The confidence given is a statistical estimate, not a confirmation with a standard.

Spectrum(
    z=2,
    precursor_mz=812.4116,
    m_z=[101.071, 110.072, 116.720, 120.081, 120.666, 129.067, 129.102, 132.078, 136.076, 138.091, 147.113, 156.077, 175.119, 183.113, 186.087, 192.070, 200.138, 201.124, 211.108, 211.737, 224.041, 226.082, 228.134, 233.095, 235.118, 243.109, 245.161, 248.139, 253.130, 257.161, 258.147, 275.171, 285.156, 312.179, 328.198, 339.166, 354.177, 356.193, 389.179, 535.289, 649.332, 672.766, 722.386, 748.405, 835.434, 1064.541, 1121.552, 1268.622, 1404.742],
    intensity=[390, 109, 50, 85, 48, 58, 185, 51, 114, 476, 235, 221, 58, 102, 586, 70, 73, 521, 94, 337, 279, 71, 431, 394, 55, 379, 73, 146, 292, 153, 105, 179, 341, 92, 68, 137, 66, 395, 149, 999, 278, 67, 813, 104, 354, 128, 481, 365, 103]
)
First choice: INQFGTQSVNPYQK, probability 99%
Bond coverage: 10 of 13 | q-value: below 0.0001 | Protein's organism: Bacillus subtilis | Measured neutral mass: 1622.809 Da | Stretches of unproven order: I1-N2, T6-Q7, P11-Y12
Explained peaks:
535.289 → y4
1121.552 → y10
228.134 → b2
356.193 → b3
101.071 → immonium Q
243.109 → int. NQ
1268.622 → y11
835.434 → y7
649.332 → y5
147.113 → y1
129.102 → y1-H2O
275.171 → y2
257.161 → y2-H2O
389.179 → int. PYQ
339.166 → b3-NH3
1064.541 → y9
136.076 → immonium Y
258.147 → y2-NH3
748.405 → y6
211.108 → b2-NH3
120.081 → immonium F
200.138 → a2
328.198 → a3

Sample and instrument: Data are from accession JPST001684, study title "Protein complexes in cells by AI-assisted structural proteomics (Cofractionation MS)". Sample source (organism): Bacillus subtilis subsp. subtilis str. 168. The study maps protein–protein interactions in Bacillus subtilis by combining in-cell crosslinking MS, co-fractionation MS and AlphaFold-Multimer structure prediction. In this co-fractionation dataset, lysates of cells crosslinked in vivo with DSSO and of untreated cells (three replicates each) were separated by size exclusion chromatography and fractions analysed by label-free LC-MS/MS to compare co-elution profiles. Recorded for this sample: strain: 168. The protein sample was treated with trypsin for digestion. Mass spectrometer: Q Exactive.